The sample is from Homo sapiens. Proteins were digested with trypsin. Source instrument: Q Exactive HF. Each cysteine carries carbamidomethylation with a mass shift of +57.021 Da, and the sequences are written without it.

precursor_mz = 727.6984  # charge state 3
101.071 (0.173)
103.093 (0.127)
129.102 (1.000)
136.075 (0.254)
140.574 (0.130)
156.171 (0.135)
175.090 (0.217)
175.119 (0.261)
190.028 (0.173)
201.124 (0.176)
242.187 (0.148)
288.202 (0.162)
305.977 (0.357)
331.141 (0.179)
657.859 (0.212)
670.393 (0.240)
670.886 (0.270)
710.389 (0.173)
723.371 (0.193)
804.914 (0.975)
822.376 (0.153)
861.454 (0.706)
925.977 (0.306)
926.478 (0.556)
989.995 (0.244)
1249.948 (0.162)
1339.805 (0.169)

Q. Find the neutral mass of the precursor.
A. 2180.073 Da, from (m/z − 1.00728) × 3.

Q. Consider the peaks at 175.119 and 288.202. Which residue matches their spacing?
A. A residue mass of 113.084, that of leucine or isoleucine (L/I), matches the observed gap of 113.083.

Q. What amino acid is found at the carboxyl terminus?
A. Residue: arginine (R).

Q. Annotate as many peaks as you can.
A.
175.119	y1
288.202	y2
657.859	y10^2
723.371	y11^2
804.914	y12^2
861.454	y13^2
925.977	y14^2
989.995	y15^2
331.141	b3
175.090	a2
101.071	imm Q
136.075	imm Y
926.478	y14^2+i

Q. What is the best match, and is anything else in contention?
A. MAQELYMEQKNERLELR
Probability: 0.99

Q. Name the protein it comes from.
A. Eukaryotic translation initiation factor 3 subunit B (EIF3B, P55884), residues 763 to 779.